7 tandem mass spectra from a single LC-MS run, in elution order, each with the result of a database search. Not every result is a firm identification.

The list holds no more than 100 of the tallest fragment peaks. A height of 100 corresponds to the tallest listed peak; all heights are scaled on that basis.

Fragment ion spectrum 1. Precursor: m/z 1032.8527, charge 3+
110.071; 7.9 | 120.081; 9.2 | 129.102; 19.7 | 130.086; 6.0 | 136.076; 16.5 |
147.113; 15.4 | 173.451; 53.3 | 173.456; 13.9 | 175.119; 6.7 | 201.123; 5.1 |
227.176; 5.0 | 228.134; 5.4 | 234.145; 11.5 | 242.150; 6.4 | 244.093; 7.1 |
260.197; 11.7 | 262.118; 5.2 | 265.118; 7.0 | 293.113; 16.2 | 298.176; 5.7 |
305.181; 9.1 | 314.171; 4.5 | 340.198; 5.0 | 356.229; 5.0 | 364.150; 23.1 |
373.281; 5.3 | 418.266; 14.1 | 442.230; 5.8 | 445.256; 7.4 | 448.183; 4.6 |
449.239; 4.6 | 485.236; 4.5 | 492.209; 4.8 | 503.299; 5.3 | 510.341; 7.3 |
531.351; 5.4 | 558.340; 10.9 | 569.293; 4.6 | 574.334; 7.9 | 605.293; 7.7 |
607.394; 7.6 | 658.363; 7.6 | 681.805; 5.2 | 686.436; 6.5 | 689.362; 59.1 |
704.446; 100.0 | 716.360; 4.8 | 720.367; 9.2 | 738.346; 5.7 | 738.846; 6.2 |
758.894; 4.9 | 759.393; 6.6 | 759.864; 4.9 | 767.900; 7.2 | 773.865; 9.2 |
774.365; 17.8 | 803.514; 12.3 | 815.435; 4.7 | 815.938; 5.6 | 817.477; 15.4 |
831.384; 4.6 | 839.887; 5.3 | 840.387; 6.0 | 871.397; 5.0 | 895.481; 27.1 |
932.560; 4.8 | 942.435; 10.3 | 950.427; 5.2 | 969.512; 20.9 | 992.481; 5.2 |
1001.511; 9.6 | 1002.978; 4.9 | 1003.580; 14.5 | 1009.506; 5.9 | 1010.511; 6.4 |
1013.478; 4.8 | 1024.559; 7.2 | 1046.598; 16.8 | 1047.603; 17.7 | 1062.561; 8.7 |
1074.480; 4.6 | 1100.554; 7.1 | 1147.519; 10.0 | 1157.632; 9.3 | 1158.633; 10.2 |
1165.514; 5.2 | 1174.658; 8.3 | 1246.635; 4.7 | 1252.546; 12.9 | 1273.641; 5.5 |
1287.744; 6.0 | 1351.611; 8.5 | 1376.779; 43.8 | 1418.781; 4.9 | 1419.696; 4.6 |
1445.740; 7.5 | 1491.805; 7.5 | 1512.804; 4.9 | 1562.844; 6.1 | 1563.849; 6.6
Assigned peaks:
| m/z | ion |
|---|---|
| 147.113 | y1 |
| 260.197 | y2 |
| 373.281 | y3 |
| 510.341 | y4 |
| 607.394 | y5 |
| 704.446 | y6 |
| 803.514 | y7 |
| 932.560 | y8 |
| 1046.598 | y9 |
| 1174.658 | y10 |
| 1287.744 | y11 |
| 1418.781 | y12 |
| 293.113 | b2 |
| 364.150 | b3 |
| 605.293 | b6 |
| 681.805 | b12^2 |
| 738.346 | b13^2 |
| 773.865 | b14^2 |
| 129.102 | y1-H2O |
| 130.086 | y1-NH3 |
| 1157.632 | y10-NH3 |
| 265.118 | a2 |
| 242.150 | internal ALG |
| 314.171 | internal EAL |
| 340.198 | internal PNK |
| 445.256 | internal PPHI |
| 485.236 | internal LQNE |
| 558.340 | internal PPHII |
| 110.071 | imm(H) |
| 136.076 | imm(Y) |
| 738.846 | b13^2+i |
| 774.365 | b14^2+i |
| 1047.603 | y9+i |
| 1158.633 | y10-NH3+i |
Suggested sequence: YEALGAPNKEEC(+57.02)LAMMLQNEVPPHIIK as its M+1 isotope (confidence 99%)
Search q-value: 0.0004

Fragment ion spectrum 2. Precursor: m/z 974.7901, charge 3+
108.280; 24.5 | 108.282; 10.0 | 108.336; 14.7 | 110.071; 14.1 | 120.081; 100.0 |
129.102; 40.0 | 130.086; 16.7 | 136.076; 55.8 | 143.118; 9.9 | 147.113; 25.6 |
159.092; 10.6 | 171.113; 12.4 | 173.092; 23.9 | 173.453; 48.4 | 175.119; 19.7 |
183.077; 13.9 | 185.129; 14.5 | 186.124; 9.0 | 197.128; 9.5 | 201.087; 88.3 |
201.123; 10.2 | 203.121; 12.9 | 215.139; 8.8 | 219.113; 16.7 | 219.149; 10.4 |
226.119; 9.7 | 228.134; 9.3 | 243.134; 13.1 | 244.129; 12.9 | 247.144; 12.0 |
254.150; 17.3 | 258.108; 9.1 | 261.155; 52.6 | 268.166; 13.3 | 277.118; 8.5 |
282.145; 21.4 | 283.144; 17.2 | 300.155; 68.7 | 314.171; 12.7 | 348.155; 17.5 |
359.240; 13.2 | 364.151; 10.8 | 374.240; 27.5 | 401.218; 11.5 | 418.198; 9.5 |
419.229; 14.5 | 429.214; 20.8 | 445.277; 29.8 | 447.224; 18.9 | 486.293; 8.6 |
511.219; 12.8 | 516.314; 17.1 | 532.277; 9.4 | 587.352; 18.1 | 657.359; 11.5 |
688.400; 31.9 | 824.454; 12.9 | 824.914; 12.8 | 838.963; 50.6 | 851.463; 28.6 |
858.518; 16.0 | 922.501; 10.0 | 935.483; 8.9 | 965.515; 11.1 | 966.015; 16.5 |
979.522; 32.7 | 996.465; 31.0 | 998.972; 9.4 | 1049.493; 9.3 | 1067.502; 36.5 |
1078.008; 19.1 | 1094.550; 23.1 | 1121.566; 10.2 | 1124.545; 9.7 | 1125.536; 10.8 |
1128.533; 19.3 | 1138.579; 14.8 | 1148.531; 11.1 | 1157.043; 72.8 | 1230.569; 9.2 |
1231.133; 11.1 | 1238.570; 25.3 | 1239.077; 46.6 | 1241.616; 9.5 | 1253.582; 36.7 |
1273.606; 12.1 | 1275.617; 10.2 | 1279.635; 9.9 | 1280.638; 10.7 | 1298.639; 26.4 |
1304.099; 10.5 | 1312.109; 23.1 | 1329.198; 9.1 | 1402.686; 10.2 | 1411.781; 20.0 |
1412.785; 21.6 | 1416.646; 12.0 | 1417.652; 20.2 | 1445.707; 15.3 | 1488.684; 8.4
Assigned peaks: none
Suggested sequence: unassigned

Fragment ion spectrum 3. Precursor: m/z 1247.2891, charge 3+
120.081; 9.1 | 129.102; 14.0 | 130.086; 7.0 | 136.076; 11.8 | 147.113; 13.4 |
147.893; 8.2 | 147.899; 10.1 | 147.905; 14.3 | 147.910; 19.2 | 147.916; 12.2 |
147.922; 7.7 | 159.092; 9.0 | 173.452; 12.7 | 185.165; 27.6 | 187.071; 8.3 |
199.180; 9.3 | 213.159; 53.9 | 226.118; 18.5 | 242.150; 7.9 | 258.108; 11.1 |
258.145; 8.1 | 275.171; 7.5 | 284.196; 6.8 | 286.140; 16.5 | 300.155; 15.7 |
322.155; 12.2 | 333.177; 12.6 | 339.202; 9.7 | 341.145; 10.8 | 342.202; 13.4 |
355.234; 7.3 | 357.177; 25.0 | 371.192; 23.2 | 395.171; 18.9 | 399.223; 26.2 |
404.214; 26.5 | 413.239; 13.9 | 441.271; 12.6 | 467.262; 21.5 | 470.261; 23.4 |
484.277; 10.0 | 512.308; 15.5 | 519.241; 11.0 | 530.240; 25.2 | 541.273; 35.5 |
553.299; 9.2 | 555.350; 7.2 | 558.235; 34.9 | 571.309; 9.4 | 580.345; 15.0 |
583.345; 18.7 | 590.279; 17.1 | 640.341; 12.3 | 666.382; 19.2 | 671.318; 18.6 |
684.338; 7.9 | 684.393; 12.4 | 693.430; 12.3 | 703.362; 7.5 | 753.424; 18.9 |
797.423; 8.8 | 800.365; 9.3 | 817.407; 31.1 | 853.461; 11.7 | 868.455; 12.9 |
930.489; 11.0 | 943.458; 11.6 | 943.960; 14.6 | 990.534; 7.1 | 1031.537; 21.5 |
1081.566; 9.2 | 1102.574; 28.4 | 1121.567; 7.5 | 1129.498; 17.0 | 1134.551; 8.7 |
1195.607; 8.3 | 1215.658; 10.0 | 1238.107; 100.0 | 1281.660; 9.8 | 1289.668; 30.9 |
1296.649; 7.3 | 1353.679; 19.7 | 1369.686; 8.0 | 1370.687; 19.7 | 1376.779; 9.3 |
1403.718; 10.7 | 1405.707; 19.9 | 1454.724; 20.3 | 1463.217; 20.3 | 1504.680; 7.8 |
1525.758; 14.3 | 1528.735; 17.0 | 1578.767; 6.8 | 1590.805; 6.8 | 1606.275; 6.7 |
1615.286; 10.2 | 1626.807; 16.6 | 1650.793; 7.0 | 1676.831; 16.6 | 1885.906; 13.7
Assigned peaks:
| m/z | ion |
|---|---|
| 147.113 | y1 |
| 333.177 | y3 |
| 404.214 | y4 |
| 541.273 | y5 |
| 640.341 | y6 |
| 753.424 | y7 |
| 868.455 | y8 |
| 1081.566 | y10 |
| 1195.607 | y11 |
| 1296.649 | y12 |
| 1353.679 | y13 |
| 1454.724 | y14 |
| 1525.758 | y15 |
| 1626.807 | y16 |
| 1885.906 | y18 |
| 943.458 | y18^2 |
| 1289.668 | y24^2 |
| 1369.686 | y25^2 |
| 1578.767 | y29^2 |
| 213.159 | b2 |
| 441.271 | b4 |
| 512.308 | b5 |
| 583.345 | b6 |
| 684.393 | b7 |
| 129.102 | y1-H2O |
| 130.086 | y1-NH3 |
| 258.145 | y2-H2O |
| 666.382 | b7-H2O |
| 797.423 | b8-H2O |
| 185.165 | a2 |
| 555.350 | a6 |
| 258.108 | internal DAA |
| 300.155 | internal IDA |
| 339.202 | internal PQL |
| 342.202 | internal LID |
| 355.234 | internal LQL |
| 371.192 | internal IDAA |
| 413.239 | internal LIDA |
| 467.262 | internal PQLQ |
| 580.345 | internal PQLQL |
| 693.430 | internal PQLQLI |
| 943.960 | y18^2+i |
Suggested sequence: VLIDAATMDAC(+57.02)PQLQLIC(+57.02)VTATGTNNVDLVHAGEK as its M+1 isotope (confidence 99%)
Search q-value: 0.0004

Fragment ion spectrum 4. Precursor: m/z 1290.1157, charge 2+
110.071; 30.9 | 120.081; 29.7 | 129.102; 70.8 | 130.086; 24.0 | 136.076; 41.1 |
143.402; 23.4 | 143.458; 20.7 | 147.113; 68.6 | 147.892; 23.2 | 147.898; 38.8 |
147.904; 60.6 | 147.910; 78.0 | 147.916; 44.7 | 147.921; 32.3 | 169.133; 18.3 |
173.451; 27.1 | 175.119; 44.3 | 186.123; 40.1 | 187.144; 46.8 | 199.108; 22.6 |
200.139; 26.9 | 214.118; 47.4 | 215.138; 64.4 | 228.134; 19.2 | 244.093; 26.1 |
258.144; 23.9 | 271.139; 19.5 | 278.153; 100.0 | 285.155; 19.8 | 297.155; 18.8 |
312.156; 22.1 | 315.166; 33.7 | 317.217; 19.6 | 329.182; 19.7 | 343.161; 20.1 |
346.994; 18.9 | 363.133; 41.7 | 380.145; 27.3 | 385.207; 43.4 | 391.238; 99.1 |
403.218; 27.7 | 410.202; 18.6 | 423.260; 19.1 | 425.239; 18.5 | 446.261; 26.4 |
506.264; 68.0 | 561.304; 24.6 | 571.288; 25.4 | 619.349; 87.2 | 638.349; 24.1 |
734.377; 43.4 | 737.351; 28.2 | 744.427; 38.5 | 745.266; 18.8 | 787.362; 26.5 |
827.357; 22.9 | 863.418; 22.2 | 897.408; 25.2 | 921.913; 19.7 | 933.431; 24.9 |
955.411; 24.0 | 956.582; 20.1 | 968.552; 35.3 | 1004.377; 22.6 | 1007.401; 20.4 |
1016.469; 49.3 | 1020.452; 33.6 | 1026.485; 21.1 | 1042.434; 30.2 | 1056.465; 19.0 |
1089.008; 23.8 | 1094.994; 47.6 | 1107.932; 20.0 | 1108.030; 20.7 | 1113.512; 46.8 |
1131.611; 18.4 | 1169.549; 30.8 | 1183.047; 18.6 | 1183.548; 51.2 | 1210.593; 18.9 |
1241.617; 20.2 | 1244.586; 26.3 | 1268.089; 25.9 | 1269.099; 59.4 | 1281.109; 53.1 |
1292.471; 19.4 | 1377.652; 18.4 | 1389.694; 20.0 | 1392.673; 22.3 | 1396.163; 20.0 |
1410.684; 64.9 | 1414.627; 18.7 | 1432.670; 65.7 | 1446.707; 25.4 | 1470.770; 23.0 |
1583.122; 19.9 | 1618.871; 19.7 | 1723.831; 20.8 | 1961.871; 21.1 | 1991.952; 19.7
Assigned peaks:
| m/z | ion |
|---|---|
| 147.113 | y1 |
| 278.153 | y2 |
| 391.238 | y3 |
| 506.264 | y4 |
| 619.349 | y5 |
| 734.377 | y6 |
| 863.418 | y7 |
| 1026.485 | y8 |
| 1113.512 | y9 |
| 1410.684 | y12 |
| 1089.008 | y19^2 |
| 1183.047 | y21^2 |
| 215.138 | b2 |
| 403.218 | b4 |
| 827.357 | b7 |
| 955.411 | b9 |
| 1056.465 | b10 |
| 1169.549 | b11 |
| 129.102 | y1-H2O |
| 130.086 | y1-NH3 |
| 1392.673 | y12-H2O |
| 385.207 | b4-H2O |
| 571.288 | b5-H2O |
| 187.144 | a2 |
| 1281.109 | precursor-H2O^2 |
| 380.145 | internal SYE |
| 136.076 | imm(Y) |
| 1183.548 | y21^2+i |
Suggested sequence: TLTSWSEGATLPTVSYEDLDIMK + a sodium ion in place of a proton (+21.982 Da) (site open) (confidence 90%)

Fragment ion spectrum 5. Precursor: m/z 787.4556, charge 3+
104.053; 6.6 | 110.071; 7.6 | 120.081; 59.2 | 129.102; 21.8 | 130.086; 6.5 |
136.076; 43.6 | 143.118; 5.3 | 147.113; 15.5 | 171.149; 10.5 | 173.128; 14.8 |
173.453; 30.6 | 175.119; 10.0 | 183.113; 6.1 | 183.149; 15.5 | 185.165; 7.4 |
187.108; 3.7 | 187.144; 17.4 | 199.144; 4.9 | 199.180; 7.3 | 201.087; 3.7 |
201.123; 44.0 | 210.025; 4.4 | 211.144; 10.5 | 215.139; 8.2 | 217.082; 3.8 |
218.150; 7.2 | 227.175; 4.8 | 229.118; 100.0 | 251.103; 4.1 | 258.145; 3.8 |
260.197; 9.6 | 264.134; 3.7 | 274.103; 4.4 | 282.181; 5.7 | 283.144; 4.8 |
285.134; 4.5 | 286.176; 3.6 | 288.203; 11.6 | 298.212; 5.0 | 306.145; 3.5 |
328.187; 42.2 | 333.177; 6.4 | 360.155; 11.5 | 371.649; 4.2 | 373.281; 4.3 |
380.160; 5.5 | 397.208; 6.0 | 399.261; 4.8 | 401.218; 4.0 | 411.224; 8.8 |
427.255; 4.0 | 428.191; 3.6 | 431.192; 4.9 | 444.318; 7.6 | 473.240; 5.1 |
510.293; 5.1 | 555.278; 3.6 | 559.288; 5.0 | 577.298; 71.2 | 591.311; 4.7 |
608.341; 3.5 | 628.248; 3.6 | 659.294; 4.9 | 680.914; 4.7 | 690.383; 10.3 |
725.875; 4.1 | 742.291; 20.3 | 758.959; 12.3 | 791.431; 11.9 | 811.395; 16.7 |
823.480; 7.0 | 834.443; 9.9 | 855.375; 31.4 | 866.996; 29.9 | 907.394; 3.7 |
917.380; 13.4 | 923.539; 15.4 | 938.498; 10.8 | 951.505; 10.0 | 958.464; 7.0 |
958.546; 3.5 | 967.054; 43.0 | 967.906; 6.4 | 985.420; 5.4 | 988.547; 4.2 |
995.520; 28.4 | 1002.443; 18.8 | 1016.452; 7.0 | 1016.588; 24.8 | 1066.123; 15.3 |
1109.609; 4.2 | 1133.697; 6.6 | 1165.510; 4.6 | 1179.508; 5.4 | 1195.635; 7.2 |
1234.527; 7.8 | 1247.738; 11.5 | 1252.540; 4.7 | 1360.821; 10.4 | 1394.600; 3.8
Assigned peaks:
| m/z | ion |
|---|---|
| 147.113 | y1 |
| 260.197 | y2 |
| 373.281 | y3 |
| 187.144 | y3^2 |
| 444.318 | y4 |
| 1133.697 | y10 |
| 1247.738 | y11 |
| 1360.821 | y12 |
| 680.914 | y12^2 |
| 758.959 | y14^2 |
| 823.480 | y15^2 |
| 866.996 | y16^2 |
| 923.539 | y17^2 |
| 967.054 | y18^2 |
| 1016.588 | y19^2 |
| 1066.123 | y20^2 |
| 229.118 | b2 |
| 328.187 | b3 |
| 427.255 | b4 |
| 129.102 | y1-H2O |
| 130.086 | y1-NH3 |
| 958.546 | y18-NH3^2 |
| 201.123 | a2 |
| 399.261 | a4 |
| 274.103 | internal SEG |
| 286.176 | internal VVS |
| 298.212 | internal IAL |
| 136.076 | imm(Y) |
Suggested sequence: VEVVSLSEGVLNGYKEVIALIK as its M+1 isotope (confidence 99%)
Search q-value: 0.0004

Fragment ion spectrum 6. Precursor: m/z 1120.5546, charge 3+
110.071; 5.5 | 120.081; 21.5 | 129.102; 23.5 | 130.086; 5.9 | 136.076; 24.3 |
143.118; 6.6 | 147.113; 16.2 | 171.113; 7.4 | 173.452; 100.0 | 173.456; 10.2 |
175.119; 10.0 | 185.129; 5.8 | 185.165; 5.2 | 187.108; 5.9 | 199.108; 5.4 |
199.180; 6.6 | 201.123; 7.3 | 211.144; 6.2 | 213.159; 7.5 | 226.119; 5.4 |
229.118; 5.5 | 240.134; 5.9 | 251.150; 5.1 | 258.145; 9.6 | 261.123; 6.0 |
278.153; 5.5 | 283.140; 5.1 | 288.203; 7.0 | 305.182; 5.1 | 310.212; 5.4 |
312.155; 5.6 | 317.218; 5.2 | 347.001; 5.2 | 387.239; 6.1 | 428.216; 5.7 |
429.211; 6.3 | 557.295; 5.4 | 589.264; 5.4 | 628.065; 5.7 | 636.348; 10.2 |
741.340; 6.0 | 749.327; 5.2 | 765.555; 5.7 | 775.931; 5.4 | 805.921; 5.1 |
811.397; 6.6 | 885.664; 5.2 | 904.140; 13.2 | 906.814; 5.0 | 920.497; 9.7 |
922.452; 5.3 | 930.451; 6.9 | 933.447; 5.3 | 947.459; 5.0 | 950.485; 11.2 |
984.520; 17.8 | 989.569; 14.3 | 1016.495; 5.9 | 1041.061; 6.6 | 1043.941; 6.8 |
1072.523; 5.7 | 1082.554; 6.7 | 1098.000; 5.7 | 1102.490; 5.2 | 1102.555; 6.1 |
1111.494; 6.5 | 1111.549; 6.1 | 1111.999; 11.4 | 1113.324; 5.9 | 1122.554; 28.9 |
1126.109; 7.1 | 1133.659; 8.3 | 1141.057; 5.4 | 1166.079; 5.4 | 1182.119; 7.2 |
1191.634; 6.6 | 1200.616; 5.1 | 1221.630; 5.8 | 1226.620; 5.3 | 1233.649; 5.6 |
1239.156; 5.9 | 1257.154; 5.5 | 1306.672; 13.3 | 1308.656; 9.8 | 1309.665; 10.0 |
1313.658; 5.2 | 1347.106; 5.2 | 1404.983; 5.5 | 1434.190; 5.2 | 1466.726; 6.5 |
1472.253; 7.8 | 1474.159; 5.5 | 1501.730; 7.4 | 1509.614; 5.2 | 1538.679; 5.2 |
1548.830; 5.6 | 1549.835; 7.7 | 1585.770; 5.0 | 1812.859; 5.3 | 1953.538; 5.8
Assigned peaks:
| m/z | ion |
|---|---|
| 175.119 | y1 |
| 288.203 | y2 |
| 636.348 | y6 |
| 920.497 | y9 |
| 1122.554 | y11 |
| 1221.630 | y12 |
| 1308.656 | y13 |
| 1466.726 | y15 |
| 930.451 | b11 |
| 120.081 | imm(F) |
| 136.076 | imm(Y) |
| 1309.665 | y13+i |
Suggested sequence: EASTGSIGGGIGYGSSDGLLLSASVSDGNIFGSGLR as its M+1 isotope (confidence 90%)
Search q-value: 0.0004

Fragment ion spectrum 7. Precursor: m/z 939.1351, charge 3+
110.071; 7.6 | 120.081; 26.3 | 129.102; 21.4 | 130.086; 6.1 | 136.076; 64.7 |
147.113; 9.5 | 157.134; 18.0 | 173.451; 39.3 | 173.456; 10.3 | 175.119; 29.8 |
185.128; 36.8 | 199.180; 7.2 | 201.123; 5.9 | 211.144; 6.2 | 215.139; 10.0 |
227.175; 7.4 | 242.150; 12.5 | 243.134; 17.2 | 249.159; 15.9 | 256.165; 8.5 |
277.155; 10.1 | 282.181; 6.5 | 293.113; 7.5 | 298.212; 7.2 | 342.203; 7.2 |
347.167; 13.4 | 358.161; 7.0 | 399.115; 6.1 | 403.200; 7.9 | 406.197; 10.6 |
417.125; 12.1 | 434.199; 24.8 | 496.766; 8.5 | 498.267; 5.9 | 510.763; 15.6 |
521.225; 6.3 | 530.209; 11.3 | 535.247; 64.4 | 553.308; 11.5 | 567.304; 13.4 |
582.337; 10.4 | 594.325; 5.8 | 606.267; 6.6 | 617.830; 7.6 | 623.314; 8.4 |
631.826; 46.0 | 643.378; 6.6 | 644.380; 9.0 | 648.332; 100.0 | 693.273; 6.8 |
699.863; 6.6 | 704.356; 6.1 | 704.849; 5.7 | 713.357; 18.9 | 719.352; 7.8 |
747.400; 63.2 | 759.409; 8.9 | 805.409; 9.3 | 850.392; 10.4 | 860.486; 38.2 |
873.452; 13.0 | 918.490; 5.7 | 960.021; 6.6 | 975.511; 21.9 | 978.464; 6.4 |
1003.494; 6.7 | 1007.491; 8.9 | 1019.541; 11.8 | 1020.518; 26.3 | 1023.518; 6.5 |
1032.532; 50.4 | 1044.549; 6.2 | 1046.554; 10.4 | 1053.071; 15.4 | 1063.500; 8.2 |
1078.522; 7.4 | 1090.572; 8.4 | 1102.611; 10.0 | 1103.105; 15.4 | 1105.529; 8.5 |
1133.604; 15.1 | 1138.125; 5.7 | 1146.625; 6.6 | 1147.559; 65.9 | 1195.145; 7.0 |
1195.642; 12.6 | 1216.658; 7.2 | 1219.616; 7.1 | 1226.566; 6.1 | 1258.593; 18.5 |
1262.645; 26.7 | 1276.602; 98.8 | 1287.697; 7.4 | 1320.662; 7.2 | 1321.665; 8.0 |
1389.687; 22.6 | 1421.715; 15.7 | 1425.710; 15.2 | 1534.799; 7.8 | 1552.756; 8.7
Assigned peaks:
| m/z | ion |
|---|---|
| 175.119 | y1 |
| 347.167 | y3 |
| 434.199 | y4 |
| 535.247 | y5 |
| 648.332 | y6 |
| 747.400 | y7 |
| 860.486 | y8 |
| 975.511 | y9 |
| 1032.532 | y10 |
| 1147.559 | y11 |
| 1276.602 | y12 |
| 1389.687 | y13 |
| 1552.756 | y14 |
| 185.128 | b2 |
| 256.165 | b3 |
| 403.200 | b4 |
| 644.380 | b6 |
| 759.409 | b7 |
| 873.452 | b8 |
| 1020.518 | b9 |
| 510.763 | b9^2 |
| 1133.604 | b10 |
| 567.304 | b10^2 |
| 1262.645 | b11 |
| 631.826 | b11^2 |
| 1425.710 | b12 |
| 713.357 | b12^2 |
| 1258.593 | y12-H2O |
| 1003.494 | b9-NH3 |
| 623.314 | b11-NH3^2 |
| 704.356 | b12-H2O^2 |
| 704.849 | b12-NH3^2 |
| 157.134 | a2 |
| 215.139 | internal IT |
| 243.134 | internal LE |
| 249.159 | internal YI-CO |
| 277.155 | internal YI |
| 293.113 | internal EY |
| 358.161 | internal IED |
| 406.197 | internal LEY |
| 417.125 | internal EDGD |
| 521.225 | internal YIED |
| 120.081 | imm(F) |
| 136.076 | imm(Y) |
Suggested sequence: IAAM(+15.99)KLDNFLEYIEDGDLVITSGDR as its M+1 isotope (confidence 99%)
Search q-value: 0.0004

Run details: Species listed for the study: Sulfurospirillum multivorans and Sulfurospirillum cavolei NBRC 109482. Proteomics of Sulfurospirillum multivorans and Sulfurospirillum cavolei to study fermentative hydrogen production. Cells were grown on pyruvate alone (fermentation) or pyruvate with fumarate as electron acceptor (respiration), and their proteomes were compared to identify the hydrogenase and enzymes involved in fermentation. The sample: material: cells; extract: crude extract, short SDS gel cleanup. Proteolysis was carried out with trypsin. Instrument: Orbitrap Fusion, HCD.